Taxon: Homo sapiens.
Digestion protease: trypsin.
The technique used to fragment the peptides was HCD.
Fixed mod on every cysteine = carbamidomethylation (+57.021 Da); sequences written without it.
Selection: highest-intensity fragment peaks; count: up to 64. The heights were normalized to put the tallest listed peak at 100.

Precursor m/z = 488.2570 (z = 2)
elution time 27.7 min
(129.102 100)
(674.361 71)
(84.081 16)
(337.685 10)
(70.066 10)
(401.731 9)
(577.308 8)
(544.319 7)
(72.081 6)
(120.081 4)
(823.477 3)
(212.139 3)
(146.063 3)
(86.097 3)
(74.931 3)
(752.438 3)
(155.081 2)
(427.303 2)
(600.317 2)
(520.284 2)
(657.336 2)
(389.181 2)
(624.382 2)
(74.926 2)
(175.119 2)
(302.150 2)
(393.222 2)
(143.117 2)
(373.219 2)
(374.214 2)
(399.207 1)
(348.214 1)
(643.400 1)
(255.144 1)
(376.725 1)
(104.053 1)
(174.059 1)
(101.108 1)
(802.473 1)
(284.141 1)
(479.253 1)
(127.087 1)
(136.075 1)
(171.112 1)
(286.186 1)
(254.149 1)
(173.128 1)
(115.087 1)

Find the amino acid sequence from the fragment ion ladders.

A neutral mass of 974.499 Da follows from the precursor at m/z 488.2570 with charge 2+.

y series, read from the C-terminus, starting from water plus a proton (19.018):
y(n) 286.186: +267.168 = a gap that this step does not resolve
y(n) 373.219: +87.033 = S
y(n) 520.284: +147.065 = F
y(n) 577.308: +57.024 = G
y(n) 674.361: +97.053 = P
Step from the last y ion to MH+: 301.15 = a gap that this step does not resolve

Start at 1.007 (a proton) and follow the b series from the N-terminus:
b1 174.059: +173.052 = M with the terminal +42.01
b2 302.150: +128.091 = K
b3 399.207: +97.057 = P

What the steps support is (ac)-MKPGFS<267.168>; they leave the rest open.

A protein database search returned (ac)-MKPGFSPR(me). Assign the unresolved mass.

267.168 = PR(me) (calculated 267.170)
The whole peptide comes to 974.501 Da, against 974.499 measured.

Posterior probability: 0.99
Identified fragments:
70.066  imm. P
84.081  imm. K-NH3
101.108  imm. K
104.053  imm. M
120.081  imm. F
127.087  int(PG-CO)
146.063  a1
155.081  int(PG)
174.059  b1
284.141  b2-H2O
286.186  y2
302.150  b2
337.685  y6 2+
373.219  y3
389.181  int(PGFS)
393.222  y7-NH3 2+
399.207  b3
401.731  y7 2+
479.253  p-H2O 2+
520.284  y4
577.308  y5
657.336  y6-NH3
674.361  y6